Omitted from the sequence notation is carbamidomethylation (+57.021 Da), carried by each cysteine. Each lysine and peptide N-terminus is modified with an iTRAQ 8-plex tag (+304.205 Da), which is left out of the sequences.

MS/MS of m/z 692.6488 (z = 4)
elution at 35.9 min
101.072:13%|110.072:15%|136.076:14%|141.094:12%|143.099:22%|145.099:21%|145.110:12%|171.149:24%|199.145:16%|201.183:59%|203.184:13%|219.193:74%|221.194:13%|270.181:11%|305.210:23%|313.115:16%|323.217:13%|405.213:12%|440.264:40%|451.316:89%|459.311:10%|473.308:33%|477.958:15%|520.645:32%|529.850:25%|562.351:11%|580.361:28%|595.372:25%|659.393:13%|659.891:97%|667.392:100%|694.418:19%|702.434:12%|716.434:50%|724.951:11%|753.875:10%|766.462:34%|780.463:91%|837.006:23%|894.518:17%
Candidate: KAHIMEIQLNGGTVSEK
Confidence: 99%
Modifications: only the fixed ones; Calculated mass: 2766.5830 Da; Cleavages seen: 11 of 16; From protein: Ribosomal protein L3 (C7M84_022333, A0A3R7PW55); Position in protein: 177-193; Taxon: Penaeus vannamei; Neutral mass: 2766.566 Da; Order not shown by the fragments: K1-H3, N10-T13
Labelled peaks:
101.072:13% Q immonium|110.072:15% H immonium|136.076:14% ?|141.094:12% ?|143.099:22% ?|145.099:21% ?|145.110:12% ?|171.149:24% ?|199.145:16% ?|201.183:59% ?|203.184:13% ?|219.193:74% ?|221.194:13% ?|270.181:11% ?|305.210:23% tag ion|313.115:16% ?|323.217:13% ?|405.213:12% ?|440.264:40% b6+++|451.316:89% y1|459.311:10% ?|473.308:33% b3++|477.958:15% b7+++|520.645:32% b8+++|529.850:25% b4++|562.351:11% y2-H2O|580.361:28% y2|595.372:25% b5++|659.393:13% ?|659.891:97% b6++|667.392:100% y3|694.418:19% ?|702.434:12% ?|716.434:50% b7++|724.951:11% ?|753.875:10% ?|766.462:34% y4|780.463:91% b8++|837.006:23% b9++|894.518:17% ?

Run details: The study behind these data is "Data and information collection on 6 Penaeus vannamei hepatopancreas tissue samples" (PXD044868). Biological source: Penaeus vannamei. The sample: material: hepatopancreas; treatment: white spot syndrome virus infection; time: 12 h post infection. Digest: trypsin. Instrument = Q Exactive HF.